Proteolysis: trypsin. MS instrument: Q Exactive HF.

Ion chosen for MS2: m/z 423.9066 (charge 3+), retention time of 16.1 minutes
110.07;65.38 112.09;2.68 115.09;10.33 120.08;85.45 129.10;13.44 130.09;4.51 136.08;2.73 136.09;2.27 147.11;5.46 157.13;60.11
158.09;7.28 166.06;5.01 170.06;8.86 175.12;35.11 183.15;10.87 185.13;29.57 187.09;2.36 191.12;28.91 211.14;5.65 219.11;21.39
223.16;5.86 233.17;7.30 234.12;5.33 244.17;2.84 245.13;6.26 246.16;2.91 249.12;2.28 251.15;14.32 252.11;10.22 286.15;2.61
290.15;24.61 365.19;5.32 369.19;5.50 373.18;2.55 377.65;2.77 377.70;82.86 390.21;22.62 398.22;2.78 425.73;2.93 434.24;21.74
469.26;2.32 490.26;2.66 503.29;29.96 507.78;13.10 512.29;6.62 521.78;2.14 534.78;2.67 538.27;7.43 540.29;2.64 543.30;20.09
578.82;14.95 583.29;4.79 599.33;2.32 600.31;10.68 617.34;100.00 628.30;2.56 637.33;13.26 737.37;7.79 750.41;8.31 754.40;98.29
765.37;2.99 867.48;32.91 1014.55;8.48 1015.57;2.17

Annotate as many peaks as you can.
110.07 immonium H
112.09 immonium R-NH3
120.08 immonium F
157.13 a2
158.09 y1-NH3
175.12 y1
185.13 b2
191.12 internal AF-CO
219.11 internal AF
223.16 internal LH-CO
251.15 internal LH
252.11 internal HN
286.15 y2-NH3
290.15 internal AAF
365.19 internal LHN
369.19 y6-NH3²⁺
373.18 y3-NH3
377.70 y6²⁺
390.21 y3
398.22 internal FLH
425.73 y7-NH3²⁺
434.24 y7²⁺
469.26 internal AFLH
503.29 y4
507.78 y8²⁺
534.78 y9-NH3²⁺
543.30 y9²⁺
578.82 y10²⁺
599.33 y5-H2O
600.31 y5-NH3
617.34 y5
737.37 y6-NH3
754.40 y6
867.48 y7
1014.55 y8

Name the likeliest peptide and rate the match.
LAAFLHNLSQR, 99%

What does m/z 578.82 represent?
Peak at m/z 578.82, assigned y10²⁺: the last 10 residues (AAFLHNLSQR), charge 2+.

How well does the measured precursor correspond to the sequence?
The expected m/z is 423.9069, making the error -0.8 ppm.

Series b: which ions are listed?
b2.